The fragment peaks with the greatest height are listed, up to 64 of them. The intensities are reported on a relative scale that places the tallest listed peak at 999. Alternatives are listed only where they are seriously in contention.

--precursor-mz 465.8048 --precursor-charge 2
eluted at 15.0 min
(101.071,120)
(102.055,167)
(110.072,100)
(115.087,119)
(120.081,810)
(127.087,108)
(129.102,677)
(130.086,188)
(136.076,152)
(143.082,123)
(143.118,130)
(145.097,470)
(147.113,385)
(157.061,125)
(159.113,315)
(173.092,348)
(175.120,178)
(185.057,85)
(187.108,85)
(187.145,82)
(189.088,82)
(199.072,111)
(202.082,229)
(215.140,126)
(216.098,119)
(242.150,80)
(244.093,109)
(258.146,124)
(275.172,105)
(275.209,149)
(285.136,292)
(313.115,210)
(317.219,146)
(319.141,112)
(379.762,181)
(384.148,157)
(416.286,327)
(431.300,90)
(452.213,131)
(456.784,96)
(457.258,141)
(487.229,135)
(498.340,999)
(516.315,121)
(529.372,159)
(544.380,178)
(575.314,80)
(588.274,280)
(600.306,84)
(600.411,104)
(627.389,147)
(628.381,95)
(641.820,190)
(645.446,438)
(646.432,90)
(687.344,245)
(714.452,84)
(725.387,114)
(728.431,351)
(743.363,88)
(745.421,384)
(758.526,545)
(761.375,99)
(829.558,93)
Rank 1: TAITLGVKK
Match probability: 99%
Alternative assignments: none found
Chemical formula: C42H79N11O12; Theoretical neutral mass: 929.5910 Da; Mass error: +4.4 ppm; Bond coverage: 7 of 8; From protein: Glucosamine-6-phosphate deaminase (Celly_2044, F0RDV5); Observed mass: 929.595 Da; Order taken from the database: G6-V7
Peak identities:
147.113: y(1)
275.209: y(2)
431.300: y(4)
544.380: y(5)
645.446: y(6)
758.526: y(7)
379.762: y(7)(2+)
829.558: y(8)
173.092: b(2)
129.102: y(1)-H2O
130.086: y(1)-NH3
145.097: a(2)

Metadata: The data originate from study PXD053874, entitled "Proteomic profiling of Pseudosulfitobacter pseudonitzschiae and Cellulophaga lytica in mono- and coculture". Species listed for the study: Cellulophaga lytica and Pseudosulfitobacter pseudonitzschiae. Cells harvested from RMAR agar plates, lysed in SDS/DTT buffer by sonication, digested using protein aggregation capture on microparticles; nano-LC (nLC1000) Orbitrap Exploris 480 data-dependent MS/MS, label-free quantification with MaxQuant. For digestion, trypsin was used. Tandem mass spectra were obtained on Orbitrap Exploris 480 by means of HCD fragmentation.